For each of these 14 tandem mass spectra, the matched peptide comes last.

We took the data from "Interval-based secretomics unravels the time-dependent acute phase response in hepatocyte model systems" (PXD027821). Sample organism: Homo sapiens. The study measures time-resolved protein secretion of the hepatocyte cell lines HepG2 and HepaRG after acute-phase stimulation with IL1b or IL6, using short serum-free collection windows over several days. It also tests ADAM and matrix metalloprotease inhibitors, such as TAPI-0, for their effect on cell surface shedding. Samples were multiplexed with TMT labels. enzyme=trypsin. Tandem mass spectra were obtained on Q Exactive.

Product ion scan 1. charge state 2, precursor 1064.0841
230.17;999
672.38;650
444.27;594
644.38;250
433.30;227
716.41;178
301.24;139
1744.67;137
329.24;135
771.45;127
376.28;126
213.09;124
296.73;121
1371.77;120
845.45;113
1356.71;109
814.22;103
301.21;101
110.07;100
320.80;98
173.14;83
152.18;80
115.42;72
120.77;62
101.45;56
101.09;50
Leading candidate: (tmt)-VDVEVPDVSLEGPEGK(tmt)
Assignment confidence: 99%
Alternatives: none
Fragment assignments: 213.09 -> internal PD | 230.17 -> cleaved tag | 301.24 -> a1 | 329.24 -> b1 | 376.28 -> y1 | 433.30 -> y2 | 444.27 -> b2 | 644.38 -> a4 | 672.38 -> b4 | 716.41 -> y5 | 771.45 -> b5 | 845.45 -> y6 | 1356.71 -> y11

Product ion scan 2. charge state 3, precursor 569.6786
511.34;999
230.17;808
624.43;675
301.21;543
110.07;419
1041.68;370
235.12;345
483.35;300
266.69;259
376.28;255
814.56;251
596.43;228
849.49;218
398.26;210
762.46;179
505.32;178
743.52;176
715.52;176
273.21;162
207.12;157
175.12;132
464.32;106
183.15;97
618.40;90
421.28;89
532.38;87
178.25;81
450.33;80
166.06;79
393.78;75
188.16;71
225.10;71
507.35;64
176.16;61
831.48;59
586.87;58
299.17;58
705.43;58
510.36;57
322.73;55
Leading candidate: (tmt)-APIIPHSGSIEK(tmt)
Assignment confidence: 99%
Alternatives: none
Fragment assignments: 110.07 -> immonium H | 207.12 -> internal PH-CO | 225.10 -> internal HS | 230.17 -> cleaved tag | 235.12 -> internal PH | 273.21 -> a1 | 301.21 -> b1 | 376.28 -> y1 | 398.26 -> b2 | 421.28 -> internal PIIP | 483.35 -> a3 | 505.32 -> y2 | 511.34 -> b3 | 596.43 -> a4 | 618.40 -> y3 | 624.43 -> b4 | 705.43 -> y4 | 762.46 -> y5 | 831.48 -> y6-H2O | 849.49 -> y6

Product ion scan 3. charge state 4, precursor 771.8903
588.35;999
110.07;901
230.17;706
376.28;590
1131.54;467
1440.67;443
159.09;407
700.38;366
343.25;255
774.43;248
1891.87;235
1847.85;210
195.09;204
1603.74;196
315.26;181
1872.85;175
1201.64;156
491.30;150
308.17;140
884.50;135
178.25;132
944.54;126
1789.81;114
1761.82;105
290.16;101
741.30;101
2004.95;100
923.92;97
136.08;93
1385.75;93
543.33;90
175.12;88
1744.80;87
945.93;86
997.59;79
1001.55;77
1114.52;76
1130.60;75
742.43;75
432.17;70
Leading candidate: (tmt)-IQNDC(cam)RDPPDYWTIHGLWPDK(tmt)
Assignment confidence: 99%
Alternatives: none
Fragment assignments: 110.07 -> immonium H | 136.08 -> immonium Y | 159.09 -> immonium W | 195.09 -> internal HG | 230.17 -> cleaved tag | 308.17 -> internal IHG | 315.26 -> a1 | 343.25 -> b1 | 376.28 -> y1 | 432.17 -> internal DC(cam)R | 491.30 -> y2 | 588.35 -> y3 | 700.38 -> b4 | 774.43 -> y4 | 944.54 -> y6 | 945.93 -> b13^2+ | 1114.52 -> b7-NH3 | 1131.54 -> b7 | 1440.67 -> b10 | 1603.74 -> b11 | 1761.82 -> a12 | 1789.81 -> b12 | 1872.85 -> b13-H2O

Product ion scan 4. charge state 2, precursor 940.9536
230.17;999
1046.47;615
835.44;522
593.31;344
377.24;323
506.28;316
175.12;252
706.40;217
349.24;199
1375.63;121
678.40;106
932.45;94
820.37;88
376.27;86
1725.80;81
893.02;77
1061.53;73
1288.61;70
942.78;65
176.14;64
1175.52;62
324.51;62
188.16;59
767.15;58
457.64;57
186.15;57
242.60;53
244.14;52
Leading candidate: (tmt)-FESLEPEMNNQASR
Assignment confidence: 99%
Alternatives: none
Fragment assignments: 175.12 -> y1 | 230.17 -> cleaved tag | 244.14 -> y2-H2O | 349.24 -> a1 | 377.24 -> b1 | 506.28 -> b2 | 593.31 -> b3 | 678.40 -> a4 | 706.40 -> b4 | 820.37 -> y7 | 835.44 -> b5 | 932.45 -> parent-NH3^2+ | 1046.47 -> y9 | 1061.53 -> b7 | 1175.52 -> y10 | 1288.61 -> y11 | 1375.63 -> y12

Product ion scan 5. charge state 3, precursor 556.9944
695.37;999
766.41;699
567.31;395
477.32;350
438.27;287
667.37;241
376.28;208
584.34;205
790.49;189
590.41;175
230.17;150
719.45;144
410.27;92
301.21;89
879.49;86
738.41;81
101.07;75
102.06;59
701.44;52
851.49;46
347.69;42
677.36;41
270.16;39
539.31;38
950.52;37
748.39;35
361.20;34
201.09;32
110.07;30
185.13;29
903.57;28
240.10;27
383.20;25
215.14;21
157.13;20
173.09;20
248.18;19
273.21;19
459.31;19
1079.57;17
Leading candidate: (tmt)-AHEQALAELTK(tmt)
Assignment confidence: 99%
Alternatives: none
Fragment assignments: 101.07 -> immonium Q | 102.06 -> immonium E | 110.07 -> immonium H | 157.13 -> internal AL-CO | 173.09 -> internal AE-CO | 185.13 -> internal AL | 201.09 -> internal AE | 215.14 -> internal LT | 230.17 -> cleaved tag | 273.21 -> a1 | 301.21 -> b1 | 376.28 -> y1 | 410.27 -> a2 | 438.27 -> b2 | 459.31 -> y2-H2O | 477.32 -> y2 | 539.31 -> a3 | 567.31 -> b3 | 590.41 -> y3 | 667.37 -> a4 | 677.36 -> b4-H2O | 695.37 -> b4 | 701.44 -> y4-H2O | 719.45 -> y4 | 738.41 -> a5 | 748.39 -> b5-H2O | 766.41 -> b5 | 790.49 -> y5 | 851.49 -> a6 | 879.49 -> b6 | 903.57 -> y6 | 950.52 -> b7 | 1079.57 -> b8

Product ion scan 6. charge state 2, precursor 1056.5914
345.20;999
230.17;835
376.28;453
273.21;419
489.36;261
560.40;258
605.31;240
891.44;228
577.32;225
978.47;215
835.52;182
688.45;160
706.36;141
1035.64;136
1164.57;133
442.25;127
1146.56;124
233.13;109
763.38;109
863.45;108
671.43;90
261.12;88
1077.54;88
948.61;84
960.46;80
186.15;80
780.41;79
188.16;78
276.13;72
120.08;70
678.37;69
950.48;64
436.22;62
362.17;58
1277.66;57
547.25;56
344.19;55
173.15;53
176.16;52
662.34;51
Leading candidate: (tmt)-DPYTGQSVSLFQALK(tmt)
Assignment confidence: 99%
Alternatives: none
Fragment assignments: 120.08 -> immonium F | 230.17 -> cleaved tag | 233.13 -> internal PY-CO | 261.12 -> internal PY | 276.13 -> internal FQ | 345.20 -> b1 | 362.17 -> internal PYT | 376.28 -> y1 | 442.25 -> b2 | 489.36 -> y2 | 547.25 -> internal PYTGQ | 560.40 -> y3 | 577.32 -> a3 | 605.31 -> b3 | 671.43 -> y4-NH3 | 678.37 -> a4 | 688.45 -> y4 | 706.36 -> b4 | 763.38 -> b5 | 835.52 -> y5 | 863.45 -> a6 | 891.44 -> b6 | 948.61 -> y6 | 950.48 -> a7 | 960.46 -> b7-H2O | 978.47 -> b7 | 1035.64 -> y7 | 1077.54 -> b8 | 1146.56 -> b9-H2O | 1164.57 -> b9 | 1277.66 -> b10

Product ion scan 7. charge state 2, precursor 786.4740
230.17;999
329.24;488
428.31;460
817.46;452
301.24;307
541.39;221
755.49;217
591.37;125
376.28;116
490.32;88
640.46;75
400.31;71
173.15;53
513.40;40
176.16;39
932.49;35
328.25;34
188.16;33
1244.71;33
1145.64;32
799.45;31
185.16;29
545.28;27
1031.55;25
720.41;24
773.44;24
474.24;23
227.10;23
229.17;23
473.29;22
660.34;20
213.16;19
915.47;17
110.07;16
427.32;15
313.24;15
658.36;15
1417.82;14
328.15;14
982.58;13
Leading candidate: (tmt)-VVIVDPETNK(tmt)
Assignment confidence: 99%
Alternatives: none
Fragment assignments: 185.16 -> internal VI-CO | 213.16 -> internal VI | 227.10 -> internal PE | 230.17 -> cleaved tag | 301.24 -> a1 | 328.15 -> internal PET | 329.24 -> b1 | 376.28 -> y1 | 400.31 -> a2 | 428.31 -> b2 | 473.29 -> y2-NH3 | 490.32 -> y2 | 513.40 -> a3 | 541.39 -> b3 | 591.37 -> y3 | 640.46 -> b4 | 720.41 -> y4 | 755.49 -> b5 | 799.45 -> y5-H2O | 817.46 -> y5 | 915.47 -> y6-NH3 | 932.49 -> y6 | 1031.55 -> y7

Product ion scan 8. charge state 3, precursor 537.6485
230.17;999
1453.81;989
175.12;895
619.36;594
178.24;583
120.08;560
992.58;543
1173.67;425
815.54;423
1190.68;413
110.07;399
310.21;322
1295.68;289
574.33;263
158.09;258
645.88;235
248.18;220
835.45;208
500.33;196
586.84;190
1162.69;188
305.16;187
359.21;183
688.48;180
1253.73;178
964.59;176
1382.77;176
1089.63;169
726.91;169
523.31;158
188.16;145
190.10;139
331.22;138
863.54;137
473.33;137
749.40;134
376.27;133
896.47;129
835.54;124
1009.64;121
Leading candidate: (tmt)-EK(tmt)FEPTVFR
Assignment confidence: 99%
Alternatives: none
Fragment assignments: 120.08 -> immonium F | 158.09 -> y1-NH3 | 175.12 -> y1 | 230.17 -> cleaved tag | 305.16 -> y2-NH3 | 331.22 -> a1 | 359.21 -> b1 | 586.84 -> b6-H2O^2+ | 619.36 -> y5 | 688.48 -> a2 | 835.54 -> a3 | 863.54 -> b3 | 964.59 -> a4 | 992.58 -> b4 | 1089.63 -> b5 | 1162.69 -> a6 | 1190.68 -> b6

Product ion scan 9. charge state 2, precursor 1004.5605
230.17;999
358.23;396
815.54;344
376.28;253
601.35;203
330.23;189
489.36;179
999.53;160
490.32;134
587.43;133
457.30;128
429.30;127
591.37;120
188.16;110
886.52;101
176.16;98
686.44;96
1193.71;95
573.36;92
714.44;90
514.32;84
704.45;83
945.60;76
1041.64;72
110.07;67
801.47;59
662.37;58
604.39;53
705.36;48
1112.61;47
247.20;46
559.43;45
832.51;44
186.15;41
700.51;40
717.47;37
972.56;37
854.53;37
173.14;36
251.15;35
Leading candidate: (tmt)-QVGSISM(ox)DLQLTNK(tmt)
Assignment confidence: 99%
Alternatives: none
Fragment assignments: 230.17 -> cleaved tag | 330.23 -> a1 | 358.23 -> b1 | 376.28 -> y1 | 429.30 -> a2 | 457.30 -> b2 | 490.32 -> y2 | 514.32 -> b3 | 573.36 -> y3-H2O | 591.37 -> y3 | 601.35 -> b4 | 686.44 -> y4-H2O | 704.45 -> y4 | 714.44 -> b5 | 801.47 -> b6 | 832.51 -> y5 | 945.60 -> y6 | 972.56 -> parent-CH4SO^2+ | 999.53 -> b8-CH4SO | 1112.61 -> b9-CH4SO

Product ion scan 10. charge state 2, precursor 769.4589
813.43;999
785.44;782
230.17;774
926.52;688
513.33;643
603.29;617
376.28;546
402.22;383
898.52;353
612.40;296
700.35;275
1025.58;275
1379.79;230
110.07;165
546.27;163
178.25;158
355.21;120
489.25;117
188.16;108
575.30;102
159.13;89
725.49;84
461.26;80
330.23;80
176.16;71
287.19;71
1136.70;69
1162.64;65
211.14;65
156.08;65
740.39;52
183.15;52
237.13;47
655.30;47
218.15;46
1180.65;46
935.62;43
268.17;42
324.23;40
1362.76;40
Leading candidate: (tmt)-GDSGGPLIVHK(tmt)
Assignment confidence: 99%
Alternatives: none
Fragment assignments: 110.07 -> immonium H | 183.15 -> internal PL-CO | 211.14 -> internal PL | 230.17 -> cleaved tag | 237.13 -> internal VH | 268.17 -> internal GPL | 287.19 -> b1 | 324.23 -> internal PLI | 376.28 -> y1 | 402.22 -> b2 | 461.26 -> a3 | 489.25 -> b3 | 513.33 -> y2 | 546.27 -> b4 | 575.30 -> a5 | 603.29 -> b5 | 612.40 -> y3 | 700.35 -> b6 | 725.49 -> y4 | 785.44 -> a7 | 813.43 -> b7 | 898.52 -> a8 | 926.52 -> b8 | 935.62 -> y6 | 1025.58 -> b9 | 1136.70 -> y9 | 1162.64 -> b10

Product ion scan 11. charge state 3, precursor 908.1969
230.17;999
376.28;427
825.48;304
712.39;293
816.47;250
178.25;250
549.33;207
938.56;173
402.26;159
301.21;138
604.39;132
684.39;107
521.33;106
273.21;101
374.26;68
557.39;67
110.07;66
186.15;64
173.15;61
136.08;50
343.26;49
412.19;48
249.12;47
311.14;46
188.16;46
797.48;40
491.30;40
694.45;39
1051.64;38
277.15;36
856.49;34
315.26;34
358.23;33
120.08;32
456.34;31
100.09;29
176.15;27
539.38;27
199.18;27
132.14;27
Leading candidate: (tmt)-ATFYLLIGNANAAK(tmt)PDLDK(tmt)
Assignment confidence: 99%
Alternatives: none
Fragment assignments: 136.08 -> immonium Y | 230.17 -> cleaved tag | 249.12 -> internal TF | 273.21 -> a1 | 277.15 -> internal YL | 301.21 -> b1 | 311.14 -> internal FY | 374.26 -> a2 | 376.28 -> y1 | 402.26 -> b2 | 412.19 -> internal TFY | 491.30 -> y2 | 521.33 -> a3 | 549.33 -> b3 | 604.39 -> y3 | 684.39 -> a4 | 712.39 -> b4 | 797.48 -> a5 | 816.47 -> y5 | 825.48 -> b5 | 938.56 -> b6 | 1051.64 -> b7

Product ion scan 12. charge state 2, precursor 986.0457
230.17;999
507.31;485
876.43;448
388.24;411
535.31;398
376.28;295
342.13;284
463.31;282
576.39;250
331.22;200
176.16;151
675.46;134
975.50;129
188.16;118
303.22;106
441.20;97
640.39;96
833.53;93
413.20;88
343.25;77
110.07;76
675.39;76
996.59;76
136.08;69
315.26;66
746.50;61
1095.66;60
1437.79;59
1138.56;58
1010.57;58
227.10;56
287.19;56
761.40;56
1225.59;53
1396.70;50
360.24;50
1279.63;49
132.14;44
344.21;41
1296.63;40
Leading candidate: (tmt)-TGFPEDVYSAVLSK(tmt)
Assignment confidence: 99%
Alternatives: none
Fragment assignments: 136.08 -> immonium Y | 227.10 -> internal PE | 230.17 -> cleaved tag | 303.22 -> a1 | 331.22 -> b1 | 342.13 -> internal PED | 360.24 -> a2 | 376.28 -> y1 | 388.24 -> b2 | 441.20 -> internal PEDV | 463.31 -> y2 | 507.31 -> a3 | 535.31 -> b3 | 576.39 -> y3 | 675.46 -> y4 | 746.50 -> y5 | 761.40 -> b5 | 833.53 -> y6 | 876.43 -> b6 | 975.50 -> b7 | 996.59 -> y7 | 1095.66 -> y8 | 1138.56 -> b8 | 1225.59 -> b9 | 1296.63 -> b10

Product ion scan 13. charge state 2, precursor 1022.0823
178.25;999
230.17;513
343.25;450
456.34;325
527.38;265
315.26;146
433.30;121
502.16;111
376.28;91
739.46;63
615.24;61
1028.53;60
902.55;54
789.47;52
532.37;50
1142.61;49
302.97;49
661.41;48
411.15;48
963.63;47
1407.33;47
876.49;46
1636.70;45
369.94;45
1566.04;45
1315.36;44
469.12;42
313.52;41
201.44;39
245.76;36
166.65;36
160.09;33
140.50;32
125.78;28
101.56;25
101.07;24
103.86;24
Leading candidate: (tmt)-LLAPDC(cam)EIIQEVGK(tmt)
Assignment confidence: 99%
Alternatives: none
Fragment assignments: 101.07 -> immonium Q | 230.17 -> cleaved tag | 315.26 -> a1 | 343.25 -> b1 | 376.28 -> y1 | 433.30 -> y2 | 456.34 -> b2 | 502.16 -> internal PDC(cam)E | 527.38 -> b3 | 532.37 -> y3 | 615.24 -> internal PDC(cam)EI | 661.41 -> y4 | 739.46 -> b5 | 789.47 -> y5 | 902.55 -> y6 | 1028.53 -> b7

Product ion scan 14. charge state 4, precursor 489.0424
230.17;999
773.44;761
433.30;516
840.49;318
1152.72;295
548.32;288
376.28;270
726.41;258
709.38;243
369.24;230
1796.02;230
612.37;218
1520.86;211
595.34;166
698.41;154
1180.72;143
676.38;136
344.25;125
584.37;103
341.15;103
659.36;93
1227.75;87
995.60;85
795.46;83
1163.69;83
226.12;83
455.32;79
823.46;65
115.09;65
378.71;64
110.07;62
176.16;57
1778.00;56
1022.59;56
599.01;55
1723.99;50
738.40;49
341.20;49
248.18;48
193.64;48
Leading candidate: (tmt)-RPENPK(tmt)PQDGK(tmt)
Assignment confidence: 99%
Alternatives: none
Fragment assignments: 193.64 -> b1^2+ | 226.12 -> internal PQ | 230.17 -> cleaved tag | 341.15 -> internal PEN | 376.28 -> y1 | 378.71 -> y5-NH3^2+ | 433.30 -> y2 | 455.32 -> internal PK(tmt) | 548.32 -> y3 | 584.37 -> a3 | 595.34 -> b3-NH3 | 612.37 -> b3 | 659.36 -> y4-NH3 | 676.38 -> y4 | 698.41 -> a4 | 709.38 -> b4-NH3 | 726.41 -> b4 | 773.44 -> y5 | 795.46 -> internal PENPK(tmt) | 823.46 -> b5 | 1152.72 -> a6 | 1163.69 -> b6-NH3 | 1180.72 -> b6 | 1227.75 -> y7 | 1520.86 -> b9